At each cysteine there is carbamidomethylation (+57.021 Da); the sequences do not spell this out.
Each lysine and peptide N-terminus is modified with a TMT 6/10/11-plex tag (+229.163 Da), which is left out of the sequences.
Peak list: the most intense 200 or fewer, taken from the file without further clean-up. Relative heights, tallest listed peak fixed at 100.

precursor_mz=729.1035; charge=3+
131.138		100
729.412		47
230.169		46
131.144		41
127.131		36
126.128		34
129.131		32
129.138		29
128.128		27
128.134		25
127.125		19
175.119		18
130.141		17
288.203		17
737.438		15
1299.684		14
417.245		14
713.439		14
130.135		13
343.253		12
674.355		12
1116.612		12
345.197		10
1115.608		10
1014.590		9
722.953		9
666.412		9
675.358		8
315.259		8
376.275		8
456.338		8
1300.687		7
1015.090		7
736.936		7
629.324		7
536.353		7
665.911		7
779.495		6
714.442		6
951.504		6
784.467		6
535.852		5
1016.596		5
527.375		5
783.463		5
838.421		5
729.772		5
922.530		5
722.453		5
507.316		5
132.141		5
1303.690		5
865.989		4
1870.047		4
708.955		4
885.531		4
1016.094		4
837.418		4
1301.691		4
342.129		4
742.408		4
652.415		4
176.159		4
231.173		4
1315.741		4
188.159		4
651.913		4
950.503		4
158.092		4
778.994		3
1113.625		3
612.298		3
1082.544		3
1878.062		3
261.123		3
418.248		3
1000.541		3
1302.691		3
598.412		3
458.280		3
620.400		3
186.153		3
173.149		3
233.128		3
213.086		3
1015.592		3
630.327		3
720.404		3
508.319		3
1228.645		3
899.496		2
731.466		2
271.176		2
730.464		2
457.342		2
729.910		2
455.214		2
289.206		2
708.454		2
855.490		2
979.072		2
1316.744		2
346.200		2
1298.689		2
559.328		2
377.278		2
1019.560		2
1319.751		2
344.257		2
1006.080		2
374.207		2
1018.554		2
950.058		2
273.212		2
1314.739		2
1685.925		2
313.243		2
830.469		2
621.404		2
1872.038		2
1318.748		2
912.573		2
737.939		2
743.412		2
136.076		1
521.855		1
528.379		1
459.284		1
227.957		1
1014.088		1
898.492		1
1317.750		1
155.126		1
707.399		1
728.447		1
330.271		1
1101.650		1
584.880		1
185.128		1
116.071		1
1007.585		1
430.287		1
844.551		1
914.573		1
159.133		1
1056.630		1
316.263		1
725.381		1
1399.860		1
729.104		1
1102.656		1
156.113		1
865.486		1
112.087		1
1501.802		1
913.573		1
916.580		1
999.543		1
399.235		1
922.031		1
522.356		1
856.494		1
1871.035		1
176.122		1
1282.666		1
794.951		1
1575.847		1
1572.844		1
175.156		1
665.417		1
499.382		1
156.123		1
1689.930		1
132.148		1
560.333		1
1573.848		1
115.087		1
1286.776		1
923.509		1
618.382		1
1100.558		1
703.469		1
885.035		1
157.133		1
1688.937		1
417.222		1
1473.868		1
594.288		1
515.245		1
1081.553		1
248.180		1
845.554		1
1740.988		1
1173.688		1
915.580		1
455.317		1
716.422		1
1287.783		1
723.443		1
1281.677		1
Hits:
  ILAADKPYILPDELR, 0.99
PTMs: only the fixed ones
Precursor error: -1.7 ppm
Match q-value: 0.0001
Source protein: Alpha-actinin, sarcomeric (Actn, P18091)
Organism: Drosophila melanogaster
Order not shown by the fragments: P11-D12
Assigned peaks:
  112.087 imm(R-17)
  126.128 reporter
  127.125 reporter
  127.131 reporter
  128.128 reporter
  128.134 reporter
  129.131 reporter
  129.138 reporter
  130.135 reporter
  130.141 reporter
  131.138 reporter
  131.144 reporter
  132.141 reporter iso1
  132.148 reporter iso1
  136.076 imm(Y)
  158.092 y1-17
  175.119 y1
  176.122 y1 iso1
  230.169 intact tag
  231.173 intact tag iso1
  271.176 y2-17
  288.203 y2
  289.206 y2 iso1
  315.259 a1
  316.263 a1 iso1
  342.129 internal-PDE
  343.253 b1
  344.257 b1 iso1
  374.207 internal-PYI
  399.235 y3-18
  417.245 y3
  418.248 y3 iso1
  455.214 internal-LPDE
  456.338 b2
  457.342 b2 iso1
  499.382 a3
  515.245 y4-17
  527.375 b3
  528.379 b3 iso1
  535.852 b6^2
  536.353 b6^2 iso1
  598.412 b4
  612.298 y5-17
  618.382 internal-KPY
  629.324 y5
  630.327 y5 iso1
  665.911 b8^2
  666.412 b8^2 iso1
  713.439 b5
  714.442 b5 iso1
  722.453 b9^2
  725.381 y6-17
  729.104 precursor^3
  731.466 internal-KPYI
  736.936 y10^2
  742.408 y6
  743.412 y6 iso1
  778.994 b10^2
  779.495 b10^2 iso1
  855.490 y7
  856.494 y7 iso1
  865.486 y13^2
  885.035 b12^2
  922.031 y14^2
  1000.541 y8-18
  1018.554 y8
  1019.560 y8 iso1
  1115.608 y9
  1116.612 y9 iso1

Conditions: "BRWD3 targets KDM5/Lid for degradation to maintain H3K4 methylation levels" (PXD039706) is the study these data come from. The biological material was derived from Drosophila melanogaster. Sample details: material: embryos; time: 18-24 h after egg laying; extract: anti-HA immunoprecipitation; mixed conditions: BRWD3-HA IP and Oregon-R control IP, 3 replicates each. The proteins had been digested by trypsin. The instrument in this experiment was Orbitrap Fusion; ions were fragmented by HCD.